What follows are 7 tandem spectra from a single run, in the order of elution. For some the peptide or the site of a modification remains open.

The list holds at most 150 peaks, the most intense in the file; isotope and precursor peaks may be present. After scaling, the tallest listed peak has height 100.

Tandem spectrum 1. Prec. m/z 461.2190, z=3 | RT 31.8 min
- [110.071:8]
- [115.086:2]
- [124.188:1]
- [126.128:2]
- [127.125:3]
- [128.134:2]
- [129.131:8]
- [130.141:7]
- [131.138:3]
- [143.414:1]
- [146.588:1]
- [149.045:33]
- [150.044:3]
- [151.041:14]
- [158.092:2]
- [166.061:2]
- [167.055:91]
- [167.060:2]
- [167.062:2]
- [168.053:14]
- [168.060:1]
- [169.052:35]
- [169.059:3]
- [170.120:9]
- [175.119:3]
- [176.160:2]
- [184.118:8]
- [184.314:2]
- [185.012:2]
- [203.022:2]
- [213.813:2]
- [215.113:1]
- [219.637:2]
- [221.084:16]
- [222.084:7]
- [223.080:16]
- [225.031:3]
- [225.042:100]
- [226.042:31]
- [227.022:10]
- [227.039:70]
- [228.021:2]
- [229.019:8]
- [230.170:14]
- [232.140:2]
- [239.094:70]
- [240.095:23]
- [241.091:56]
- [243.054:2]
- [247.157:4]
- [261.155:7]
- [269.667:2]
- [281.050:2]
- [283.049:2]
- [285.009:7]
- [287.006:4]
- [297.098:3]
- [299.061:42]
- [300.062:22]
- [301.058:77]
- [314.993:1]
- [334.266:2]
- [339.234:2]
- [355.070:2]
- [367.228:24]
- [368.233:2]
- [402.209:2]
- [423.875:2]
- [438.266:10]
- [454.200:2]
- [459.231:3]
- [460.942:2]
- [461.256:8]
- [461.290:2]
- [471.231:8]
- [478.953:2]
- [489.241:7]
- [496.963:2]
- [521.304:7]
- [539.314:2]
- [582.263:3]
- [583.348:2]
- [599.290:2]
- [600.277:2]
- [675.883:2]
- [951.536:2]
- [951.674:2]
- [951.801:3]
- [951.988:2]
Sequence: [+229.1629]-HATQQSS[+79.9663]TGR - very low, 30%; else [+229.1629]-HATQQS[+79.9663]STGR - very low, 25%; else [+229.1629]-HATQQSST[+79.9663]GR - very low, 5%
Too few site-determining ions to place the modification firmly.
Annotated peaks, taking the likeliest candidate: y_1 175.12, y_2 232.14, b_1 367.23, b_1 2+ 184.12, b_2 438.27, b_2 2+ 219.64, b_3 539.31, y_1-NH3 158.09, y_2-NH3 215.11, y_4-H3PO4 402.21, y_5-H3PO4 489.24, b_3-H2O 521.30, b_3-H2O 2+ 261.16, a_1 339.23, immonium H 110.07, intact tag 230.17, reporter 126.13, reporter 127.13, reporter 128.13, reporter 129.13, reporter 130.14, reporter 131.14, b_1 iso1 368.23

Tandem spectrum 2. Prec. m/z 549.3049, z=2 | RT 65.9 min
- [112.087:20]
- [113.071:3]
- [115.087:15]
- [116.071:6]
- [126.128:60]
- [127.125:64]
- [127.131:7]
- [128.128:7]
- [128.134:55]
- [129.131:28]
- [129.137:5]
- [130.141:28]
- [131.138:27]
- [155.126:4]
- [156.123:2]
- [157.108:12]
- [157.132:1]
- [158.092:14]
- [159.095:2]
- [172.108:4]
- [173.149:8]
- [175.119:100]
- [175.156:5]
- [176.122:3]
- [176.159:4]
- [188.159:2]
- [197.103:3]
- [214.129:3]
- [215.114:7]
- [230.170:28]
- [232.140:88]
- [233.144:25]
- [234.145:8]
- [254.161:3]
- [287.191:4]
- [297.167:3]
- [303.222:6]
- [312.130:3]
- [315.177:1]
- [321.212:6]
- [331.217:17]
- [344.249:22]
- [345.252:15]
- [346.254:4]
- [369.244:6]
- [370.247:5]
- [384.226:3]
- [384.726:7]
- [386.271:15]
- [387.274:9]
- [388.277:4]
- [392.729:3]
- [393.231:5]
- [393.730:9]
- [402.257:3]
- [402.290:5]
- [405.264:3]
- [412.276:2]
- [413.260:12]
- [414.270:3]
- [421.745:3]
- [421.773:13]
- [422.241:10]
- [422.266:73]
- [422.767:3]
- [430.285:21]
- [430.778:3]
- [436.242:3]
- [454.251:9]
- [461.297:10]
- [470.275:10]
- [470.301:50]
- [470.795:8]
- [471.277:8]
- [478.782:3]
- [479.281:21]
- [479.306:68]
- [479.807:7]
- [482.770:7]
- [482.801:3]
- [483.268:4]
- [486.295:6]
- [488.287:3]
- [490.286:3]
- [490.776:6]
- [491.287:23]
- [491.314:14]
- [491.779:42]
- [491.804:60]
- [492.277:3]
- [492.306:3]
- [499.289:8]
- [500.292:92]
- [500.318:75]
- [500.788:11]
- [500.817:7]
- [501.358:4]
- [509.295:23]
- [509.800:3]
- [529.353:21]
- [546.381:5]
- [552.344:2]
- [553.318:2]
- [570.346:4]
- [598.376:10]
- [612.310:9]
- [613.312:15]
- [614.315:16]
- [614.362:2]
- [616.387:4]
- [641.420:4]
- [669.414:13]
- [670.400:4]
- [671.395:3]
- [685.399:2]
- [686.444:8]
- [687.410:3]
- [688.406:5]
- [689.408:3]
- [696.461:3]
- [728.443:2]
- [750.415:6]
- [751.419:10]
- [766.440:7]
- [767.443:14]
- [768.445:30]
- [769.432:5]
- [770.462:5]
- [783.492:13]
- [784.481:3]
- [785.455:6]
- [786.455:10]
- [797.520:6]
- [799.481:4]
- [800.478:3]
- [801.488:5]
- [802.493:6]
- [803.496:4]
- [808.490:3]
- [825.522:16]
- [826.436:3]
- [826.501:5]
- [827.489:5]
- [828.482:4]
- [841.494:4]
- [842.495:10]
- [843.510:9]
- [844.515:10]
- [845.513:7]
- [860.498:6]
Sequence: [+229.1629]-TVVS[+79.9663]ARR - medium, 70%
Annotated peaks: y_1 175.12, y_3 402.26, b_1 331.22, b_2 430.29, b_3 529.35, y_1-H2O 157.11, y_1-NH3 158.09, y_5-H3PO4 570.35, b_2-H2O 412.28, b_4-H3PO4 598.38, b_5-H3PO4 669.41, b_6-H3PO4 2+ 413.26, a_1 303.22, a_2 402.29, a_3 501.36, p-H3PO4 2+ 500.32, immonium R-NH3 112.09, intact tag 230.17, reporter 126.13, reporter 127.13, reporter 127.13, reporter 128.13, reporter 128.13, reporter 129.13, reporter 129.14, reporter 130.14, reporter 131.14, y_1-NH3 iso1 159.10, y_1 iso1 176.12, p-H3PO4 2+ iso1 500.82

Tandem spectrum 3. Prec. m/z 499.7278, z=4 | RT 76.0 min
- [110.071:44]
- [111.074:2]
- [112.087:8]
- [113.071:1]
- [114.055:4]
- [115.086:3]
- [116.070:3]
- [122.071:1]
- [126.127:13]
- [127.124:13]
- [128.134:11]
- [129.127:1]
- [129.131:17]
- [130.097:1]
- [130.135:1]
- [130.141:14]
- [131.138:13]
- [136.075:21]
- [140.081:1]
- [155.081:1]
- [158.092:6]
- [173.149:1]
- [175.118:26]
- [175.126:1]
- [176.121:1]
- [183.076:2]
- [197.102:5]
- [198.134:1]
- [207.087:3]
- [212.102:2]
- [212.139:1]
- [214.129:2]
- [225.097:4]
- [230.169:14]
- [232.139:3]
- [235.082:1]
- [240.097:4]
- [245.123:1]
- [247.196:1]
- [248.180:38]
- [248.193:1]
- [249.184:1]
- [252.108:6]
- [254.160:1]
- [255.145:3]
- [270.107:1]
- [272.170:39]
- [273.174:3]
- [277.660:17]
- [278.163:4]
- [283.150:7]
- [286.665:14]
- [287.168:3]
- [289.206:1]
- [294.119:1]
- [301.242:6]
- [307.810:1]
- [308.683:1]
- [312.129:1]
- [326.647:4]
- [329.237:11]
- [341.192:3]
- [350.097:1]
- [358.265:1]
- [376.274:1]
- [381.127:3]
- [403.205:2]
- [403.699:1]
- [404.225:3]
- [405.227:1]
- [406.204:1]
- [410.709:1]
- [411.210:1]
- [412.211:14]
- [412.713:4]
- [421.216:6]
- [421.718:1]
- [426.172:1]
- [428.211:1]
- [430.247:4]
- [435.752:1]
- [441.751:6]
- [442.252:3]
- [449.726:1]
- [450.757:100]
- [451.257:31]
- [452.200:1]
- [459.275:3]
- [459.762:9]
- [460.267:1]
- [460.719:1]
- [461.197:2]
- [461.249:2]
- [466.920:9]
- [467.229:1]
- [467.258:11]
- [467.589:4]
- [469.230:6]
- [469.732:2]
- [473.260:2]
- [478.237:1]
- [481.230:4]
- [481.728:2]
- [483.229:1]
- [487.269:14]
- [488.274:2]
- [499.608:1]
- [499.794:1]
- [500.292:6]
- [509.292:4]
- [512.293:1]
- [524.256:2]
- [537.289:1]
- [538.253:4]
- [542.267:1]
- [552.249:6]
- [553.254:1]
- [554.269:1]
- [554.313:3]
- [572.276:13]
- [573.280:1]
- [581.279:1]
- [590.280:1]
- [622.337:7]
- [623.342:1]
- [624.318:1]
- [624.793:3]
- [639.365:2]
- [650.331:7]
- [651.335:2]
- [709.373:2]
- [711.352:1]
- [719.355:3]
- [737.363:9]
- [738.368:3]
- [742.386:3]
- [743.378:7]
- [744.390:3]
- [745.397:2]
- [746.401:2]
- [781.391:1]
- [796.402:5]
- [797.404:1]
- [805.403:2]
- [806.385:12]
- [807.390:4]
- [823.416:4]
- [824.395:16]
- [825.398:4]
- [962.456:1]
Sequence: unidentified

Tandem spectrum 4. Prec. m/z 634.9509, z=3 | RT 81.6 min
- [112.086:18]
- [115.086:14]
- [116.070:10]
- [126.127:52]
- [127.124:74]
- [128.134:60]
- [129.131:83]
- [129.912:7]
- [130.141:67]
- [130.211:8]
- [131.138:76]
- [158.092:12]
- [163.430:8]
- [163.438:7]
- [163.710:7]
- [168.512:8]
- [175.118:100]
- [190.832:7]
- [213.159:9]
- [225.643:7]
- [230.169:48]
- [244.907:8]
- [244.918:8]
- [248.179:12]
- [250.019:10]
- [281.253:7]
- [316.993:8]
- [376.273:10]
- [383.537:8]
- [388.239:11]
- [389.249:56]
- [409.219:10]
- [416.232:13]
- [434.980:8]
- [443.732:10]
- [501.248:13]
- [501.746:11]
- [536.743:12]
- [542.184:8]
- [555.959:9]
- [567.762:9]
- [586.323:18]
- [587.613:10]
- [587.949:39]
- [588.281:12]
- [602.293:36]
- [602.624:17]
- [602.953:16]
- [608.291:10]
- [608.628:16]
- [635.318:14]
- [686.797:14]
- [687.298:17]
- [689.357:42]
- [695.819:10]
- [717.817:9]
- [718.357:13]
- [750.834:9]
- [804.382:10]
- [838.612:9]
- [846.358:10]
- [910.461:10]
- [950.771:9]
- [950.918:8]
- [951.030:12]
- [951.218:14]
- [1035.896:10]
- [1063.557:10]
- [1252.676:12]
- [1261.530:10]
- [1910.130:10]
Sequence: no peptide assigned

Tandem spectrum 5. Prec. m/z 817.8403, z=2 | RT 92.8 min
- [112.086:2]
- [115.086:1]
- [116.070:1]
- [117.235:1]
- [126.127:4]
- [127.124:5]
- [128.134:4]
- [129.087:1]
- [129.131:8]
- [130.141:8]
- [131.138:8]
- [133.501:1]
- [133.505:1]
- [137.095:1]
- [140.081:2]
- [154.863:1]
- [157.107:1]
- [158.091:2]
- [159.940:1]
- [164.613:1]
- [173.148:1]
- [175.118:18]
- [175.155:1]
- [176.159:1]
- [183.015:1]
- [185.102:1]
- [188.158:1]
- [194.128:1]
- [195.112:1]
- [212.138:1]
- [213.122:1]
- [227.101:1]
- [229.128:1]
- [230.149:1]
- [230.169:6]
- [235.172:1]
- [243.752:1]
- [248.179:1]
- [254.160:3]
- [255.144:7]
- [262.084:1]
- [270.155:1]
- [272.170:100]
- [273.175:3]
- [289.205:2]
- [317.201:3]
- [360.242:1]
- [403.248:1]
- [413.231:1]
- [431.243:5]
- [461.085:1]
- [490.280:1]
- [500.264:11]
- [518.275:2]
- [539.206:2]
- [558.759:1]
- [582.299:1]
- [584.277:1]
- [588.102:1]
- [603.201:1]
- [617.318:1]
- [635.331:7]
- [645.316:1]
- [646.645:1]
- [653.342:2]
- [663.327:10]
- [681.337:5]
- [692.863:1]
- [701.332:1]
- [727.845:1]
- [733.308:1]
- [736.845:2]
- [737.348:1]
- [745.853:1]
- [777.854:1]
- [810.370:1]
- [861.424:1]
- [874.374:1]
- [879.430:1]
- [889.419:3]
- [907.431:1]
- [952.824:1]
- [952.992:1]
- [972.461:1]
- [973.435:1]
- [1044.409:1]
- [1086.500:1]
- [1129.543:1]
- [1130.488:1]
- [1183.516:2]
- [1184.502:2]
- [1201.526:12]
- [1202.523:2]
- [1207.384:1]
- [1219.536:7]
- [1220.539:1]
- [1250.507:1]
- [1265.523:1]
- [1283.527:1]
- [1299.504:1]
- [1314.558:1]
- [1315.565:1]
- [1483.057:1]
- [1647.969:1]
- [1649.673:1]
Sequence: [+229.1629]-SNS[+79.9663]YPEM[+15.9949]NDPR - medium, 70%
Annotated peaks: y_1 175.12, y_2 272.17, y_7 874.37, b_1 317.20, b_2 431.24, y_1-H2O 157.11, y_1-NH3 158.09, y_2-H2O 254.16, y_2-NH3 255.14, y_5-CH4SO 584.28, y_7-CH4SO 810.37, y_8-CH4SO 973.44, b_2-H2O 413.23, b_3-H3PO4 500.26, b_4-H3PO4 663.33, b_6-H3PO4 889.42, b_9-H3PO4 1265.52, b_9-CH4SO 1299.50, a_1 289.21, a_2 403.25, int(PE) 227.10, int(M[+15.9949]N) 262.08, immonium R-NH3 112.09, intact tag 230.17, reporter 126.13, reporter 127.12, reporter 128.13, reporter 129.13, reporter 130.14, reporter 131.14, y_2 iso1 273.18

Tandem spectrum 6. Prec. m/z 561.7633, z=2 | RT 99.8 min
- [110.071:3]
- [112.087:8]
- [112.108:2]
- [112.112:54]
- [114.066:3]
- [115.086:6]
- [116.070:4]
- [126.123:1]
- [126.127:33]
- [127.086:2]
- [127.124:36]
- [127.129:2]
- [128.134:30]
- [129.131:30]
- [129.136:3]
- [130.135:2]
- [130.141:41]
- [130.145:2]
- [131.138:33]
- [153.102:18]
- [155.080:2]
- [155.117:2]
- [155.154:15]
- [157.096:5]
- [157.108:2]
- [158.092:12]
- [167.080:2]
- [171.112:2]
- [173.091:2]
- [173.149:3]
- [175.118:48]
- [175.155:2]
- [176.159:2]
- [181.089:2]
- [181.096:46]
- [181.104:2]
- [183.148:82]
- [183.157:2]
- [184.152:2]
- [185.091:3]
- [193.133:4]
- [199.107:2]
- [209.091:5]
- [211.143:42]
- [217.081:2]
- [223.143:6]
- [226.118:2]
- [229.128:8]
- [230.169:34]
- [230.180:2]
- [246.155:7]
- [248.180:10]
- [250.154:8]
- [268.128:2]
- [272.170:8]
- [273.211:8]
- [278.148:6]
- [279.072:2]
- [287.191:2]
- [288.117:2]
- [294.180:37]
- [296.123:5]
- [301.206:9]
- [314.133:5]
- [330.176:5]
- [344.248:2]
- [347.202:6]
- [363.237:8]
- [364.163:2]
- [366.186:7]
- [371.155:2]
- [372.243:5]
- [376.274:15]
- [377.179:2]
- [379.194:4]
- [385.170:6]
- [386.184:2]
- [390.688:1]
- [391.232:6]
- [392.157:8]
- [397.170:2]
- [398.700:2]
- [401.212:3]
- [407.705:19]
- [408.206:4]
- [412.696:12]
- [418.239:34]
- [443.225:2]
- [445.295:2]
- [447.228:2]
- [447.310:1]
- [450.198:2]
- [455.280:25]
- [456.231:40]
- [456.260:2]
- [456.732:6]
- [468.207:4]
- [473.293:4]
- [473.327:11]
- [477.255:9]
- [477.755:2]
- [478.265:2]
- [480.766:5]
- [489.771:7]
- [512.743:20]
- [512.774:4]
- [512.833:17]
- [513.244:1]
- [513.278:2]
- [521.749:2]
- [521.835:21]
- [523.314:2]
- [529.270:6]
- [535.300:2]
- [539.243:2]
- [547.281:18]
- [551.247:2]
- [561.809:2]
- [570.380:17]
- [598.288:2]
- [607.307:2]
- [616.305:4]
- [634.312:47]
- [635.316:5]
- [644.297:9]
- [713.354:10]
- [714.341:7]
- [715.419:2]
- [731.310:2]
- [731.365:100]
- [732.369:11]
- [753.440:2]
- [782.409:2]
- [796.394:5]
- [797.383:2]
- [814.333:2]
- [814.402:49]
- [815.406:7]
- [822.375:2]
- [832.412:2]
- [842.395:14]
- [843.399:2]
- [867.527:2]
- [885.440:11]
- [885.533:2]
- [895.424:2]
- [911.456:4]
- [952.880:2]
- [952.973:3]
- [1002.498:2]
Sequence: no confident match

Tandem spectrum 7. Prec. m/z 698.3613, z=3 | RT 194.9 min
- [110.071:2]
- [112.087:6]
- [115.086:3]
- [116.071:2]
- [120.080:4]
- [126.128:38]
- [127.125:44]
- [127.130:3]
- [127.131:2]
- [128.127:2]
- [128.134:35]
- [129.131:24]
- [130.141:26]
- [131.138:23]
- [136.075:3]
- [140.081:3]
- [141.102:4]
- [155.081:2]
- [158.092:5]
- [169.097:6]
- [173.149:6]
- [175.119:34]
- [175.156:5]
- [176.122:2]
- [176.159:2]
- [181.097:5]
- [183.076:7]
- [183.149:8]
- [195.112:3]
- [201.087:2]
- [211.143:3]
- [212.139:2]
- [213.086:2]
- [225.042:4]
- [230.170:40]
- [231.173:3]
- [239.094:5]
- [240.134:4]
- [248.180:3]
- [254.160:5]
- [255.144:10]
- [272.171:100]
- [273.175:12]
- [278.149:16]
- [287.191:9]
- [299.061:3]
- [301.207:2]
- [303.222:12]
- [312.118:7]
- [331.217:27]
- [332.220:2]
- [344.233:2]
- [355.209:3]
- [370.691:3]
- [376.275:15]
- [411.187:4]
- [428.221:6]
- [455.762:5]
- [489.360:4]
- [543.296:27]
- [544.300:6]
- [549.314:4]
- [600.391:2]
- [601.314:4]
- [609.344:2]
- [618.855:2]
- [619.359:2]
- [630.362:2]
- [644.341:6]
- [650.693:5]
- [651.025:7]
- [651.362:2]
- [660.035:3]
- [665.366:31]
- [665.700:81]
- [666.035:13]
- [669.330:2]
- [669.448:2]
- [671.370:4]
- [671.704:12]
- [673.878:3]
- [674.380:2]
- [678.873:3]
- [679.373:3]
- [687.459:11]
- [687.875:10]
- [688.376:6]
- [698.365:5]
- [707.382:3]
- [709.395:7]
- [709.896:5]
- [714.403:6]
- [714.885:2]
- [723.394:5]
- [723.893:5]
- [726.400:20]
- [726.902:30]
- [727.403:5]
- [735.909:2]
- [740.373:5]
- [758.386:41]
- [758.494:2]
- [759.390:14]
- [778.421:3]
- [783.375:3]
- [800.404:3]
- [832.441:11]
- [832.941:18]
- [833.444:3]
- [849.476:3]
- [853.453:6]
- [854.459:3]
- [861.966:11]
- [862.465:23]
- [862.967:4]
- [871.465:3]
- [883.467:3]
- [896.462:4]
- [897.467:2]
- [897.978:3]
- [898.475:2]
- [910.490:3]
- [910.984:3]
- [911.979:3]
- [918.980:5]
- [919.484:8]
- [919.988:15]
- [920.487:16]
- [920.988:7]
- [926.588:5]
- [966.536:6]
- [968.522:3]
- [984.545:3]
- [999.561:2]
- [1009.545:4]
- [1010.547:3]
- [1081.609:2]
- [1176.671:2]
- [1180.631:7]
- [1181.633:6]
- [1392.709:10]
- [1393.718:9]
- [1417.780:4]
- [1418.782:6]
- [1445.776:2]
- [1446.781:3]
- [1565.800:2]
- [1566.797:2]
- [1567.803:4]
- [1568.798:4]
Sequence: [+42.0106]-SAEVATTS[+79.9663]GLGAPAAPTLK[+229.1629] - very low, 15%; else [+42.0106]-SAEVAT[+79.9663]TSGLGAPAAPTLK[+229.1629] - very low, 10%; else [+229.1629]-T[+79.9663]SSGGLHSIRGGSARAGGR - very low, 10%; else [+42.0106]-SAEVATT[+79.9663]SGLGAPAAPTLK[+229.1629] - very low, 10%
Annotated peaks, taking the likeliest candidate: y_1 376.28, y_2 489.36, y_4 687.46, y_4 2+ 344.23, y_5 758.49, y_7 926.59, y_15 2+ 832.94, b_2 201.09, y_3-NH3 2+ 287.19, y_4-H2O 669.45, b_2-H2O 183.08, b_3-H2O 312.12, b_4-H2O 411.19, p-H3PO4 3+ 665.70, p 3+ 698.37, intact tag 230.17, reporter 126.13, reporter 127.13, reporter 127.13, reporter 127.13, reporter 128.13, reporter 128.13, reporter 129.13, reporter 130.14, reporter 131.14, intact tag iso1 231.17, p-H3PO4 3+ iso1 666.04, y_15 2+ iso1 833.44

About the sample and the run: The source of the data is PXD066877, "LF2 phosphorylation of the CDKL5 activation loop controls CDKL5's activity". Taxonomy: Chlamydomonas reinhardtii. Sample details: method: TMT 6-plex, Q Exactive Plus. The proteins had been digested by trypsin. Fragmentation mode: HCD.